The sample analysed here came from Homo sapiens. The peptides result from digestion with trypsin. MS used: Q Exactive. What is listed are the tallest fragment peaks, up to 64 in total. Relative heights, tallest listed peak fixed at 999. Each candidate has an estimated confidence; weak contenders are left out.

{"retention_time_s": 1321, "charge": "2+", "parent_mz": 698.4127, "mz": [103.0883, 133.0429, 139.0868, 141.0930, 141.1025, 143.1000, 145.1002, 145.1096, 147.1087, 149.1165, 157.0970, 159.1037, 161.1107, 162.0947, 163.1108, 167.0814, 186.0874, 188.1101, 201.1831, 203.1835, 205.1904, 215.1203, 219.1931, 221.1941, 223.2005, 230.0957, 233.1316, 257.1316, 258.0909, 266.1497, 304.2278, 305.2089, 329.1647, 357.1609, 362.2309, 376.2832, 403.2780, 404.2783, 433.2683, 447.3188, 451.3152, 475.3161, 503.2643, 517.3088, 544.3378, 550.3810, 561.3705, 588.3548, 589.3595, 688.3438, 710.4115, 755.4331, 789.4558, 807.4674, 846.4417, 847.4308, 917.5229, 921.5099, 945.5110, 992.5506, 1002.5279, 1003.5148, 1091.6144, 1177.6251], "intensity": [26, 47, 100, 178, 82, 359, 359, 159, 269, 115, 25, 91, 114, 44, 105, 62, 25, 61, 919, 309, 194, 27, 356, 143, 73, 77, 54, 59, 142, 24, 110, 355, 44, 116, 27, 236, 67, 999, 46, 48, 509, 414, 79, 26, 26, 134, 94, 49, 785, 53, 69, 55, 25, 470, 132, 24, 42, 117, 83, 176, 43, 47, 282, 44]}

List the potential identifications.
[iTRAQ8plex]-VANPC[Carbamidomethyl]VK[iTRAQ8plex]
Conf.: 99%
Could also be: none close

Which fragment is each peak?
imm(C(cam)) 133.0429 | internal AN 186.0874 | internal PC[Carbamidomethyl]-CO 230.0957 | internal PC[Carbamidomethyl] 258.0909 | intact tag 305.2089 | internal PC[Carbamidomethyl]V 357.1609 | a(1) 376.2832 | b(1) 404.2783 | a(2) 447.3188 | y(1) 451.3152 | b(2) 475.3161 | y(2) 550.3810 | b(3) 589.3595 | y(3) 710.4115 | y(4)-H2O 789.4558 | y(4) 807.4674 | b(5) 846.4417 | y(5) 921.5099 | b(6) 945.5110 | y(6) 992.5506

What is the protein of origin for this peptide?
Antithrombin-III (SERPINC1, P01008), residues 458 to 464.

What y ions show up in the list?
y1, y2, y3, y4, y5 and y6.

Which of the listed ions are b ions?
b1, b2, b3, b5 and b6.

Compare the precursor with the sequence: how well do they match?
Against the calculated m/z of 698.4155, the error is -4.1 ppm.